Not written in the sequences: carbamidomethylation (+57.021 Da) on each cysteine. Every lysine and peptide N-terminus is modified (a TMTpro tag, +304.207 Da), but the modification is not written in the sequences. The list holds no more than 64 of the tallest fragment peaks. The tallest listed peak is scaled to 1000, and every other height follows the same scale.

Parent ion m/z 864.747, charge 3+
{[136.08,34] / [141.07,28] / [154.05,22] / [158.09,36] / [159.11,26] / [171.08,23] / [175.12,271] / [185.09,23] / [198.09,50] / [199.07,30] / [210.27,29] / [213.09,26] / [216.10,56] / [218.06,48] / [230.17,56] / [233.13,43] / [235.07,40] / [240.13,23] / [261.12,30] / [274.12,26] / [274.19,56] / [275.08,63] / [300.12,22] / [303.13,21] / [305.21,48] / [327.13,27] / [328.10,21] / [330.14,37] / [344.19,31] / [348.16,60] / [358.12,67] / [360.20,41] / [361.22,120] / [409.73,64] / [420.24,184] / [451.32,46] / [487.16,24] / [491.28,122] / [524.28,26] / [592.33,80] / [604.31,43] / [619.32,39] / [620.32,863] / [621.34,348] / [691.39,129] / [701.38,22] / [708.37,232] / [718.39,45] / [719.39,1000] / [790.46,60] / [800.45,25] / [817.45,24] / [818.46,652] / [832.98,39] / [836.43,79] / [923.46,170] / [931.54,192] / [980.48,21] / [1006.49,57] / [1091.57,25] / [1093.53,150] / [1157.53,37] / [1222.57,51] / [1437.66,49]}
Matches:
1) DAEVVLCGGTESM(+15.99)SQSPYSVR	99%
PTMs: oxidation on M13
Bonds covered: 16 of 20
From protein: 3-ketoacyl-CoA thiolase, mitochondrial (Acaa2, P13437)
Position in protein: 110-130
Organism: Rattus norvegicus
Precursor neutral mass: 2591.219 Da
Order taken from the database: G8-E11, S12-M13
Annotated peaks: 175.12 = y1, 274.19 = y2, 361.22 = y3, 524.28 = y4, 621.34 = y5, 708.37 = y6, 836.43 = y7, 923.46 = y8, 1157.53 = y10, 420.24 = b1, 491.28 = b2, 620.32 = b3, 719.39 = b4, 818.46 = b5, 931.54 = b6, 1091.57 = b7, 158.09 = y1-NH3, 344.19 = y3-NH3, 604.31 = y5-NH3, 1006.49 = y9-CH4SO, 1093.53 = y10-CH4SO, 1222.57 = y11-CH4SO, 1437.66 = y14-CH4SO, 701.38 = b4-H2O, 800.45 = b5-H2O, 592.33 = a3, 691.39 = a4, 790.46 = a5, 185.09 = internal SP, 198.09 = internal SQ-H2O, 216.10 = internal SQ, 218.06 = internal CG, 233.13 = internal PY-CO, 235.07 = internal SM(+15.99), 261.12 = internal PY, 274.12 = internal LC, 275.08 = internal CGG, 303.13 = internal SQS, 330.14 = internal SPY-H2O, 348.16 = internal SPY, 136.08 = imm(Y), 305.21 = intact tag

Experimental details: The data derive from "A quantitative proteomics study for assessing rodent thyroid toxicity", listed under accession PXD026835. The origin of the sample is Rattus norvegicus. Sample details: strain: Wistar (RjHan:WI), male; material: liver; fraction: 2. Digest: trypsin. Setup: Q Exactive HF, HCD.